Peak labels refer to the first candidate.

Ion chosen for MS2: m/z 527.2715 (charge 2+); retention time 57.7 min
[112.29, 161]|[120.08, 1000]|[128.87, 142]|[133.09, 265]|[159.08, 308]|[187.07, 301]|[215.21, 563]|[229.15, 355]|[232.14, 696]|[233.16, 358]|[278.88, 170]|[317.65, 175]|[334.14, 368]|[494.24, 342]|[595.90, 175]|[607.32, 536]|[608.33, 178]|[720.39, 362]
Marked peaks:
120.08  immonium F
159.08  a2
187.07  b2
232.14  y2
334.14  b3
494.24  y4
607.32  y5
720.39  y6
Top candidate: GEFLLFDGR (prob. 99%)
Theoretical neutral mass: 1052.5291 Da | Backbone bonds with an ion: 5 of 8 | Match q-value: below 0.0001 | Neutral mass: 1052.528 Da | Order not fixed by the main ion series: G1-E2, F6-D7, G8-R9

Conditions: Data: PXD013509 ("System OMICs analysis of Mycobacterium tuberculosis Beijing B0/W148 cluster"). Origin (species): Mycobacterium tuberculosis. Proteogenomic and multi-omics characterisation of Mycobacterium tuberculosis strain RUS_B0, a representative of the Beijing B0/W148 cluster, compared with reference strain H37Rv. Label-free proteomics of cultured cells was combined with genome and RNA-seq data to find expression differences, correct gene start sites and identify new genes; the H37Rv proteome came from a separate dataset. The sample: material: cells; medium: Middlebrook 7H9 with OADC; extract: whole-cell lysate, in-gel trypsin digest. Protein digestion was performed with trypsin. The mass spectrometer was Q Exactive.